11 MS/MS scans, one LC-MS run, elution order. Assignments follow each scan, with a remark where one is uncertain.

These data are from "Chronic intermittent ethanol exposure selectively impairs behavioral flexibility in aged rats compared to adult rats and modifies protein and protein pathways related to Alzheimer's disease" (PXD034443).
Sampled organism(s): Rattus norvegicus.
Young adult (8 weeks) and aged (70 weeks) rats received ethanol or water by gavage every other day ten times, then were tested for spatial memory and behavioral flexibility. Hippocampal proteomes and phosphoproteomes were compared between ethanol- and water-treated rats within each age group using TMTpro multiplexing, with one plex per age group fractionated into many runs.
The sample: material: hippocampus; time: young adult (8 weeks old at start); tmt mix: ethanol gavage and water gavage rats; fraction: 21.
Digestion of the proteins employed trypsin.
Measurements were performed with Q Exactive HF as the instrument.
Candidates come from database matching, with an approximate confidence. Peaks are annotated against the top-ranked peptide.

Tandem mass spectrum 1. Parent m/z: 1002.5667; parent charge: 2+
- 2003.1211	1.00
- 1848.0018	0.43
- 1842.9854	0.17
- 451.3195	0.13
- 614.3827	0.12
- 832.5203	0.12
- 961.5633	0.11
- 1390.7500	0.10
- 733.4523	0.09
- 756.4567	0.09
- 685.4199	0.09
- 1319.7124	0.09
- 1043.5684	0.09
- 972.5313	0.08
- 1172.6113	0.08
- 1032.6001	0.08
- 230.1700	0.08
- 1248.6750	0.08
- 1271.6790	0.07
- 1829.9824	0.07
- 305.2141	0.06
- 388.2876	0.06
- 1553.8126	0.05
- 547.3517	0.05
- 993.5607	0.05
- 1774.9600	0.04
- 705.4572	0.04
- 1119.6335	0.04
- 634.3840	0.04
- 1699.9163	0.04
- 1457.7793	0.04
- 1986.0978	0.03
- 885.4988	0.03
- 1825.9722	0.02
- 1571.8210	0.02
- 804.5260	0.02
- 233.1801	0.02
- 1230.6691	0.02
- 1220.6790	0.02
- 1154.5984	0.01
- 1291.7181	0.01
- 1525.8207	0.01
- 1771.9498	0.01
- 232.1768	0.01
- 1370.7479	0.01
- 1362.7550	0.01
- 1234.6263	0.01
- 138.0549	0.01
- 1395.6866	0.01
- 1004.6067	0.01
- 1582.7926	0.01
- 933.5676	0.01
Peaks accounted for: 451.3195 -> y1+; 614.3827 -> y2+; 685.4199 -> y3+; 756.4567 -> y4+; 885.4988 -> y5+; 972.5313 -> y6+; 1043.5684 -> y7+; 1172.6113 -> y8+; 1271.6790 -> y9+; 1370.7479 -> y10+; 1457.7793 -> y11+; 1571.8210 -> y12+; 547.3517 -> b2+; 634.3840 -> b3+; 733.4523 -> b4+; 832.5203 -> b5+; 961.5633 -> b6+; 1032.6001 -> b7+; 1119.6335 -> b8+; 1248.6750 -> b9+; 1319.7124 -> b10+; 1390.7500 -> b11+; 1553.8126 -> b12+; 1154.5984 -> y8-H2O+; 1230.6691 -> b9-H2O+; 705.4572 -> a4+; 804.5260 -> a5+; 933.5676 -> a6+; 1004.6067 -> a7+; 1220.6790 -> a9+; 1291.7181 -> a10+; 1362.7550 -> a11+; 1525.8207 -> a12+; 993.5607 -> parent-H2O++; 305.2141 -> intact tag
Shortlist:
1) K[TMTpro]NSVVEASEAAYK[TMTpro] (95%)
Precursor mass error: +0.2 ppm
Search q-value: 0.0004
Neutral mass: 2003.119 Da

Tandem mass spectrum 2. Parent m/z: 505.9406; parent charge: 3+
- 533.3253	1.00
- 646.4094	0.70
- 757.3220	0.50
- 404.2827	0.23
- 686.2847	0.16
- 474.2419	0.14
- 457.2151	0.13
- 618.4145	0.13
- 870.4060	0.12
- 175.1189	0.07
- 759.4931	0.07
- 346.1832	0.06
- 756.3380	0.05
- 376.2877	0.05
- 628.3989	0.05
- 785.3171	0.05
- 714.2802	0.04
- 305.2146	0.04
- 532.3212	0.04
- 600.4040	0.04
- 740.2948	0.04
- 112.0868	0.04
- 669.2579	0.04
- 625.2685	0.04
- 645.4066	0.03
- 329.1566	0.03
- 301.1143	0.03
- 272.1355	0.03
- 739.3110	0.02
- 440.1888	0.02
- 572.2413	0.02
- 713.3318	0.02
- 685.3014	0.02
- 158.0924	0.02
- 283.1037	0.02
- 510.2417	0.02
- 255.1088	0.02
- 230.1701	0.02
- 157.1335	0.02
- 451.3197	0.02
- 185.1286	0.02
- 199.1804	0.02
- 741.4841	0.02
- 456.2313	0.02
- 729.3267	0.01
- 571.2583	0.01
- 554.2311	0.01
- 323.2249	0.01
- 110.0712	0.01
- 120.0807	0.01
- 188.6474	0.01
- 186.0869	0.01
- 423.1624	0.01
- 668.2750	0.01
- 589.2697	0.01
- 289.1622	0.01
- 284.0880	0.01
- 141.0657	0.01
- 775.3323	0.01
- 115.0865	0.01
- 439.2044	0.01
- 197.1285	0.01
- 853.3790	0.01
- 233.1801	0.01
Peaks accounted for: none made
Shortlist: unknown
Neutral mass: 1514.800 Da

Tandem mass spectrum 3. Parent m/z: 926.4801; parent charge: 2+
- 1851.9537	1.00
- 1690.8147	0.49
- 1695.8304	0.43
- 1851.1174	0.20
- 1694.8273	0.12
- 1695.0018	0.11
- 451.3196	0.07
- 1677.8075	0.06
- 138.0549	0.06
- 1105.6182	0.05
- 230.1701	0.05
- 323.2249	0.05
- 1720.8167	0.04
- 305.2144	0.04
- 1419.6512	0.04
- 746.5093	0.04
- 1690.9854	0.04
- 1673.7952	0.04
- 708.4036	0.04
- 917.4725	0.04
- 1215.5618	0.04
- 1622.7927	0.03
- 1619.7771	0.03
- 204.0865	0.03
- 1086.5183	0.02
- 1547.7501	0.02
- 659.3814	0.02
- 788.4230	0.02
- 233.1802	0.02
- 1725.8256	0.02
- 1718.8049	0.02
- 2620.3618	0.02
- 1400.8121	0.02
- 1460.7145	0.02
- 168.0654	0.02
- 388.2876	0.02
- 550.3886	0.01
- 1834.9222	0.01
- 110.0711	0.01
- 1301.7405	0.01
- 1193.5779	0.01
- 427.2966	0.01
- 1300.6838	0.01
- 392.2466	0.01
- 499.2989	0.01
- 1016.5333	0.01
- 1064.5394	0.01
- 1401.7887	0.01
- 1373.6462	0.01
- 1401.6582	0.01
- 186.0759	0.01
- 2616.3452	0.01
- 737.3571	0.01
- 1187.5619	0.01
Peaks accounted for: none made
Shortlist: none found
Neutral mass: 1850.946 Da

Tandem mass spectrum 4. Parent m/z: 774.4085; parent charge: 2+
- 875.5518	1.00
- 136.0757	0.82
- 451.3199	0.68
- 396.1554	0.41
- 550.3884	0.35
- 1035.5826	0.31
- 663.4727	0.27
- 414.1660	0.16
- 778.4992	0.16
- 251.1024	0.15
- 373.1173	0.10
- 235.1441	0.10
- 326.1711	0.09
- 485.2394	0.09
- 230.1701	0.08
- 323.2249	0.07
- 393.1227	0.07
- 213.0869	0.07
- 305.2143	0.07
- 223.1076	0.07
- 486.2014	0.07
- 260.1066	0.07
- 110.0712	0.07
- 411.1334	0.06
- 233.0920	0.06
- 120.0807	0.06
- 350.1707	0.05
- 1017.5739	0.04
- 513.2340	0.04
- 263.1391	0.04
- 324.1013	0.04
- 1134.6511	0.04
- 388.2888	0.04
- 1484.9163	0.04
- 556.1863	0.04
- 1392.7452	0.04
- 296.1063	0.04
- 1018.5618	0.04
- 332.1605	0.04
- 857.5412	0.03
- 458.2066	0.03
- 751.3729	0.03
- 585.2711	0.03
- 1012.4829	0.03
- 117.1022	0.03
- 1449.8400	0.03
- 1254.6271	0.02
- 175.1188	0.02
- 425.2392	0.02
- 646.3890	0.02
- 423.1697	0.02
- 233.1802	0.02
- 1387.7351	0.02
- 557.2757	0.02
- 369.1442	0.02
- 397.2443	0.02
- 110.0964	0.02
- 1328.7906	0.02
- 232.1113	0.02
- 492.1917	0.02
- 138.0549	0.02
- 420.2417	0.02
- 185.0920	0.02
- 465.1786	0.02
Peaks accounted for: 451.3199 -> y1+; 550.3884 -> y2+; 663.4727 -> y3+; 778.4992 -> y4+; 875.5518 -> y5+; 1035.5826 -> y6+; 1134.6511 -> y7+; 251.1024 -> b2+; 414.1660 -> b3+; 513.2340 -> b4+; 857.5412 -> y5-H2O+; 1017.5739 -> y6-H2O+; 1018.5618 -> y6-NH3+; 233.0920 -> b2-H2O+; 396.1554 -> b3-H2O+; 223.1076 -> a2+; 485.2394 -> a4+; 185.0920 -> internal-PD-CO; 213.0869 -> internal-PD; 232.1113 -> internal-VC[Carbamidomethyl]-CO; 235.1441 -> internal-YV-CO; 260.1066 -> internal-VC[Carbamidomethyl]; 263.1391 -> internal-YV; 326.1711 -> internal-PDL; 332.1605 -> internal-SYV-H2O; 350.1707 -> internal-SYV; 373.1173 -> internal-C[Carbamidomethyl]PD; 423.1697 -> internal-YVC[Carbamidomethyl]; 425.2392 -> internal-PDLV; 486.2014 -> internal-C[Carbamidomethyl]PDL; 136.0757 -> imm Y; 305.2143 -> intact tag
Shortlist:
1) YSYVC[Carbamidomethyl]PDLVK[TMTpro] (99%)
Precursor mass error: -0.1 ppm
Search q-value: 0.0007
Neutral mass: 1546.802 Da

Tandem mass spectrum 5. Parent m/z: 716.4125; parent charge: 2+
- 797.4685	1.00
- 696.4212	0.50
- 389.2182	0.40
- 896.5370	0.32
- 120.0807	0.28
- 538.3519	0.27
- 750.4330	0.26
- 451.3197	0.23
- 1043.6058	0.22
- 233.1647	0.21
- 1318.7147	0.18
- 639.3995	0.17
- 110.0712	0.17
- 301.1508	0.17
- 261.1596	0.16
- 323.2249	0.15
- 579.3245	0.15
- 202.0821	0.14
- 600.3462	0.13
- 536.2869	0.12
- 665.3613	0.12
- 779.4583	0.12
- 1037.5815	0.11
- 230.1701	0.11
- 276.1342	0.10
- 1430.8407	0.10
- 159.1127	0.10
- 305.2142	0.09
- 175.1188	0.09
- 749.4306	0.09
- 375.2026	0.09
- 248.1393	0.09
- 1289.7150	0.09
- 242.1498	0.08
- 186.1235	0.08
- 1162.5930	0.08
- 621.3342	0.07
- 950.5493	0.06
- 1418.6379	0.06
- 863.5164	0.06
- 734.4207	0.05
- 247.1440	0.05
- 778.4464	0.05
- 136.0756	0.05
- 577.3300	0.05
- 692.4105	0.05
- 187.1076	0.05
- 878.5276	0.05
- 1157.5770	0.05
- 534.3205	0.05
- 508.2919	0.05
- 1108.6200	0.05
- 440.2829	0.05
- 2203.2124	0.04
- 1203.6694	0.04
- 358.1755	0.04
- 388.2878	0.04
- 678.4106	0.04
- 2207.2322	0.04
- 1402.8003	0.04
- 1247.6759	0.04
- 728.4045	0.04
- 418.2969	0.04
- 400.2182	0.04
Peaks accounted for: 451.3197 -> y1+; 538.3519 -> y2+; 639.3995 -> y3+; 696.4212 -> y4+; 797.4685 -> y5+; 896.5370 -> y6+; 1043.6058 -> y7+; 261.1596 -> b2+; 389.2182 -> b3+; 536.2869 -> b4+; 678.4106 -> y4-H2O+; 779.4583 -> y5-H2O+; 878.5276 -> y6-H2O+; 577.3300 -> y8-H2O++; 233.1647 -> a2+; 508.2919 -> a4+; 242.1498 -> internal-LQ; 247.1440 -> internal-FV; 248.1393 -> internal-QF-CO; 276.1342 -> internal-QF; 375.2026 -> internal-QFV; 120.0807 -> imm F; 305.2142 -> intact tag
Shortlist:
1) FLQFVTGTSK[TMTpro] (99%)
Precursor mass error: +0.7 ppm
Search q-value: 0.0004
Neutral mass: 1430.810 Da

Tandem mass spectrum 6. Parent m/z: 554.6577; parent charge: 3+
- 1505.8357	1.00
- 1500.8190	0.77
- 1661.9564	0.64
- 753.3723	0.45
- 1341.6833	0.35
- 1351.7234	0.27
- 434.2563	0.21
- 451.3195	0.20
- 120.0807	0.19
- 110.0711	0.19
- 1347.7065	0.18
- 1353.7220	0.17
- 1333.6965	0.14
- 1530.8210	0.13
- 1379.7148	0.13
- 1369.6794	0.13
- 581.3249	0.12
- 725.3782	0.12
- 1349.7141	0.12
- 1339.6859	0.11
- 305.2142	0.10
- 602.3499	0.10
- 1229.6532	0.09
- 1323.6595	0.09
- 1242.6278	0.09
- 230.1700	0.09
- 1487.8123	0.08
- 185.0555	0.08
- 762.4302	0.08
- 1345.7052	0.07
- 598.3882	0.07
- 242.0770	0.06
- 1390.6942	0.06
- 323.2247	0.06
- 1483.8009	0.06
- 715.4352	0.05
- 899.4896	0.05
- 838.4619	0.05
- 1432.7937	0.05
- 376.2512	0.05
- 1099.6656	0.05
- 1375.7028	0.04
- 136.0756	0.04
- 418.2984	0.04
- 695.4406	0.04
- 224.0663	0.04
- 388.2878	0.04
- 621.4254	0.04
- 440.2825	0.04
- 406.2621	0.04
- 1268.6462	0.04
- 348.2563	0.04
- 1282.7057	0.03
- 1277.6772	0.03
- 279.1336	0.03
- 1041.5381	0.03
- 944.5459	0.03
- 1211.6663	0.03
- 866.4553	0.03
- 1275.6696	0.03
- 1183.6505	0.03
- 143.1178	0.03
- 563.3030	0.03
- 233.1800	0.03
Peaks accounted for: none made
Shortlist: no confident match
Neutral mass: 1660.951 Da

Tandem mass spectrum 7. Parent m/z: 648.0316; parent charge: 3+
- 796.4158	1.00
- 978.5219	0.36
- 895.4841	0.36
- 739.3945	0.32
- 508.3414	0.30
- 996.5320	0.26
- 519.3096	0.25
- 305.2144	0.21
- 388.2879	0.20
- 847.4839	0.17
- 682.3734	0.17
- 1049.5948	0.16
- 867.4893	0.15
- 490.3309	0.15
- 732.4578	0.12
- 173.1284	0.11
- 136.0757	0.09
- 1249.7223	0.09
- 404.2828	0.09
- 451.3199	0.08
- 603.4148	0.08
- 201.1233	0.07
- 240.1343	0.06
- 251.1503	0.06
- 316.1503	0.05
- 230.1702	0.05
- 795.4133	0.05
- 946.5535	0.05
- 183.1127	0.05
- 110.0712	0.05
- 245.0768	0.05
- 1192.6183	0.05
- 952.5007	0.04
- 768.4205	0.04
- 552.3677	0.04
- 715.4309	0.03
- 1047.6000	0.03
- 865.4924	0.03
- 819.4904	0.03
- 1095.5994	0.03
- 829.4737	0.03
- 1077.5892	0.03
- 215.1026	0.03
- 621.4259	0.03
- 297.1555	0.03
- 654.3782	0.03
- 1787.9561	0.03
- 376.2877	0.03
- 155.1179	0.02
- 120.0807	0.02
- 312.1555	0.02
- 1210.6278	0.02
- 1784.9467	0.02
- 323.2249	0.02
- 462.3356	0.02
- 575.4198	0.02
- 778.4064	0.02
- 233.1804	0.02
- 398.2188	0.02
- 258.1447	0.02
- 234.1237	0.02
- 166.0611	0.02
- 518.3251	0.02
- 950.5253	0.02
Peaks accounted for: 451.3199 -> y1+; 508.3414 -> y2+; 621.4259 -> y3+; 732.4578 -> y4+; 847.4839 -> y5+; 946.5535 -> y6+; 1047.6000 -> y7+; 404.2828 -> b1+; 519.3096 -> b2+; 682.3734 -> b3+; 739.3945 -> b4+; 796.4158 -> b5+; 895.4841 -> b6+; 996.5320 -> b7+; 1095.5994 -> b8+; 1210.6278 -> b9+; 490.3309 -> y2-H2O+; 603.4148 -> y3-H2O+; 715.4309 -> y4-NH3+; 829.4737 -> y5-H2O+; 778.4064 -> b5-H2O+; 978.5219 -> b7-H2O+; 1077.5892 -> b8-H2O+; 1192.6183 -> b9-H2O+; 376.2877 -> a1+; 654.3782 -> a3+; 768.4205 -> a5+; 867.4893 -> a6+; 173.1284 -> internal-VT-CO; 183.1127 -> internal-VT-H2O; 201.1233 -> internal-VT; 215.1026 -> internal-VD; 240.1343 -> internal-GVT-H2O; 258.1447 -> internal-GVT; 316.1503 -> internal-TVD; 136.0757 -> imm Y; 305.2144 -> intact tag
Shortlist:
1) [TMTpro]-VDYGGVTVDE[Dehydrated]LGK[TMTpro] (85%)
Precursor mass error: +1.3 ppm
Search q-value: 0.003
Neutral mass: 1941.073 Da

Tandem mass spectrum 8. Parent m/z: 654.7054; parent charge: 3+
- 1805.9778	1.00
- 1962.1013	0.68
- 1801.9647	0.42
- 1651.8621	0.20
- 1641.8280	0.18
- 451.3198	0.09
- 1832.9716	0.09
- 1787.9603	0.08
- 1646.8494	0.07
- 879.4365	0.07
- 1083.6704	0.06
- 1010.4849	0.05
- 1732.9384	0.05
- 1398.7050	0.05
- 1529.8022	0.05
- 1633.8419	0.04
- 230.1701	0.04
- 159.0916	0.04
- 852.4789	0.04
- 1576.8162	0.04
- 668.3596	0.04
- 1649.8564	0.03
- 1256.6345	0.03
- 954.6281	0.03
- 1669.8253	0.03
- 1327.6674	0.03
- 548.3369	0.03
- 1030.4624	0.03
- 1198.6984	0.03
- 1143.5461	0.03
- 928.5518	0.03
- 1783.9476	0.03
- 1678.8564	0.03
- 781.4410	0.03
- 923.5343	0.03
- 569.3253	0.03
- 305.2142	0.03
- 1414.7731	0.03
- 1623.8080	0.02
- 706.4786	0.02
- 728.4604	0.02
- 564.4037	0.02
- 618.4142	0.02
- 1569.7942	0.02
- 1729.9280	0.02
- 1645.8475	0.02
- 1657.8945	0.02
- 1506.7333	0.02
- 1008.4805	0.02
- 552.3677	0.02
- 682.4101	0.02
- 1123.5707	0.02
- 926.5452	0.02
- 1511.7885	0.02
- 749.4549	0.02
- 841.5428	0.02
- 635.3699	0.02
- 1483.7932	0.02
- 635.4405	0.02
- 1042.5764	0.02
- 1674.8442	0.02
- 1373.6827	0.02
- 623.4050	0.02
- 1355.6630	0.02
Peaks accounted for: 451.3198 -> y1+; 564.4037 -> y2+; 635.4405 -> y3+; 706.4786 -> y4+; 1083.6704 -> y7+; 1198.6984 -> y8+; 1414.7731 -> y10+; 548.3369 -> b3+; 635.3699 -> b4+; 879.4365 -> b6+; 1030.4624 -> b7+; 1143.5461 -> b8+; 1256.6345 -> b9+; 1327.6674 -> b10+; 1398.7050 -> b11+; 1511.7885 -> b12+; 618.4142 -> y3-NH3+; 1483.7932 -> a12+; 1962.1013 -> parent+; 305.2142 -> intact tag
Shortlist:
1) [TMTpro]-GSVSEDELIAAIK[TMTpro] with a sodium ion in place of a proton (+21.982 Da); the site is not settled (40%)
Neutral mass: 1961.094 Da

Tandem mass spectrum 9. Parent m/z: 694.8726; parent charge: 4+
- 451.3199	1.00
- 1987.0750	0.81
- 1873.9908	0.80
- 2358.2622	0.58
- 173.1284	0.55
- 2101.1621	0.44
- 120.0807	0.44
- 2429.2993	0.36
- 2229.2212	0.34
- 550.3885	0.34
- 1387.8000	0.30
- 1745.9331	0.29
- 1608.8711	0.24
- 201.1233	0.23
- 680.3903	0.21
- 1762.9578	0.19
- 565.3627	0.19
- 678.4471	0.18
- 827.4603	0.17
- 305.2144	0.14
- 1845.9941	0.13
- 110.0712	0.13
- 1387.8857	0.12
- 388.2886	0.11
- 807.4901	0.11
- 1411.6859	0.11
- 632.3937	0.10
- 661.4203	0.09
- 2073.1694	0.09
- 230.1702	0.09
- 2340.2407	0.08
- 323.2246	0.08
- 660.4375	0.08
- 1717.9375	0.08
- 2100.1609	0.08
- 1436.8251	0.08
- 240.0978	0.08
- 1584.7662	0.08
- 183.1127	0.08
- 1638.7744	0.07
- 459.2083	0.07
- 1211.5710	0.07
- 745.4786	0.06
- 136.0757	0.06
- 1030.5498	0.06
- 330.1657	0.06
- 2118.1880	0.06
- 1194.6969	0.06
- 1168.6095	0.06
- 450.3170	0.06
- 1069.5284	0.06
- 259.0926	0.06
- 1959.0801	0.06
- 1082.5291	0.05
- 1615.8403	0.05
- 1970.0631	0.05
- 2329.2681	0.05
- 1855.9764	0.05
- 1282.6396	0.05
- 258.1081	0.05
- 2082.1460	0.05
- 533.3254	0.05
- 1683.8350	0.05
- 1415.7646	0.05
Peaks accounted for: 451.3199 -> y1+; 550.3885 -> y2+; 678.4471 -> y3+; 807.4901 -> y4+; 1608.8711 -> y12+; 201.1233 -> b2+; 330.1657 -> b3+; 459.2083 -> b4+; 1069.5284 -> b10+; 1168.6095 -> b11+; 1282.6396 -> b12+; 1411.6859 -> b13+; 660.4375 -> y3-H2O+; 661.4203 -> y3-NH3+; 2429.2993 -> y20-H2O+; 183.1127 -> b2-H2O+; 1638.7744 -> b16-H2O+; 173.1284 -> a2+; 110.0712 -> imm H; 120.0807 -> imm F; 305.2144 -> intact tag
Shortlist:
1) TVEEVLGHFGVNESTGLSLEQVK[TMTpro] (99%)
Precursor mass error: -0.1 ppm
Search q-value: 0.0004
Neutral mass: 2775.461 Da

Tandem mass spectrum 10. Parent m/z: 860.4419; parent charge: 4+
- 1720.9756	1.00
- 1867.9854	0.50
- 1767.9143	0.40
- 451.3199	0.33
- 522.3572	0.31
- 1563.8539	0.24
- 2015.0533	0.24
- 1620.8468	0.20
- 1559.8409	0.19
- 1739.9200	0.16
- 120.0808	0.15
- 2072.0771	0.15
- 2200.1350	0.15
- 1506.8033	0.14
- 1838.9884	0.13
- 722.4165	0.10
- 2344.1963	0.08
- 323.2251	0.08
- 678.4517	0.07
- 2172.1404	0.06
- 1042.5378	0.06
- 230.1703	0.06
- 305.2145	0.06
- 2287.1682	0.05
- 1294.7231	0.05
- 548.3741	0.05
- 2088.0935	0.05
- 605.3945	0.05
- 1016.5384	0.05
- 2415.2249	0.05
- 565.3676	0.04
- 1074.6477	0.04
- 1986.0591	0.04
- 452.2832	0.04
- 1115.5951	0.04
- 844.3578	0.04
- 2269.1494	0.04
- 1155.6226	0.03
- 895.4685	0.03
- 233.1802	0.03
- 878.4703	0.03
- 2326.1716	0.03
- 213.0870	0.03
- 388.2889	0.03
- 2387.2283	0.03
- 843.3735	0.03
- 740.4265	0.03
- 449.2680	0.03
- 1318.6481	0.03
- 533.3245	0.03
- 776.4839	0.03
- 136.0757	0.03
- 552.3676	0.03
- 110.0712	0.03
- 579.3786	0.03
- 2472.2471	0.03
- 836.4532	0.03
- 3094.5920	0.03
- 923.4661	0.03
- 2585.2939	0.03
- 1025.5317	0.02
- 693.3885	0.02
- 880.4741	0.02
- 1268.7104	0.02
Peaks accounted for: 451.3199 -> y1+; 522.3572 -> y2+; 740.4265 -> y3+; 1025.5317 -> y6+; 449.2680 -> b2+; 693.3885 -> b4+; 878.4703 -> b6+; 1294.7231 -> b9+; 1506.8033 -> b11+; 1620.8468 -> b12+; 1767.9143 -> b13+; 2585.2939 -> b22+; 722.4165 -> y3-H2O+; 836.4532 -> y4-H2O+; 2269.1494 -> b18-NH3+; 2326.1716 -> b19-NH3+; 1739.9200 -> a13+; 120.0808 -> imm F; 305.2145 -> intact tag
Shortlist:
1) [TMTpro]-SGPFGQIFRPDNFVFGQSGAGNNW[Dioxidation]AK[TMTpro] (40%)
Neutral mass: 3437.738 Da

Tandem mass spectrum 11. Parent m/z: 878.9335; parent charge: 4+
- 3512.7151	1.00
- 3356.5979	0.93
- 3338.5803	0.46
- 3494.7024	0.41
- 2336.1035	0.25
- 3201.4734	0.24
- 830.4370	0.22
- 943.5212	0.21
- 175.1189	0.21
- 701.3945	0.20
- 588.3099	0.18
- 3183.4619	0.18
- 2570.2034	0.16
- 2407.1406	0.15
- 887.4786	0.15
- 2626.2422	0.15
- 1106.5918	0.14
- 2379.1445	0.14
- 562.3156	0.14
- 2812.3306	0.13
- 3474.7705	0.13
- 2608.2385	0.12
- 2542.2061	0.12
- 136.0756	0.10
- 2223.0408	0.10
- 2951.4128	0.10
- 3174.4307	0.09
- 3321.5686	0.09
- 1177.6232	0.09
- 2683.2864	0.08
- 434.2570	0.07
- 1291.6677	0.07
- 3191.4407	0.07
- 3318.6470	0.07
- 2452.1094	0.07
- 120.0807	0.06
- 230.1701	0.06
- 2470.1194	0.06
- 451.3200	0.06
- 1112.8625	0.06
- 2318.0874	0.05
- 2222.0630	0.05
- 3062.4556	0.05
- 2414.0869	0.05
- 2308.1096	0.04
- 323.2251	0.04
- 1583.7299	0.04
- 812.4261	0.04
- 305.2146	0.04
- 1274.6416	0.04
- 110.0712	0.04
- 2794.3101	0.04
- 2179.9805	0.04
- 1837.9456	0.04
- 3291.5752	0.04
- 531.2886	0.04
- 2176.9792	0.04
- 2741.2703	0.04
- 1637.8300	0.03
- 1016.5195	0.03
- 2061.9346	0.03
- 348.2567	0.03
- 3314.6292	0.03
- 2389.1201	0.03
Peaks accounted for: 175.1189 -> y1+; 531.2886 -> y5+; 588.3099 -> y6+; 701.3945 -> y7+; 830.4370 -> y8+; 943.5212 -> y9+; 1106.5918 -> y10+; 1177.6232 -> y11+; 1291.6677 -> y12+; 1637.8300 -> y15+; 2626.2422 -> y20+; 2741.2703 -> y21+; 2951.4128 -> y23+; 434.2570 -> b1+; 562.3156 -> b2+; 887.4786 -> b5+; 1016.5195 -> b6+; 2222.0630 -> b13+; 2336.1035 -> b14+; 2407.1406 -> b15+; 2570.2034 -> b16+; 2683.2864 -> b17+; 2812.3306 -> b18+; 3338.5803 -> b24+; 812.4261 -> y8-H2O+; 1274.6416 -> y12-NH3+; 2608.2385 -> y20-H2O+; 3062.4556 -> y24-NH3+; 2318.0874 -> b14-H2O+; 2389.1201 -> b15-H2O+; 2794.3101 -> b18-H2O+; 3321.5686 -> b24-NH3+; 2308.1096 -> a14+; 2379.1445 -> a15+; 2542.2061 -> a16+; 3512.7151 -> parent+; 120.0807 -> imm F; 136.0756 -> imm Y; 305.2146 -> intact tag
Shortlist:
1) [TMTpro]-EQPLDEEMK[TMTpro]EAFQNAYLELGGLGER + a calcium ion in place of two protons (+37.947 Da) (site open) (90%)
Neutral mass: 3511.705 Da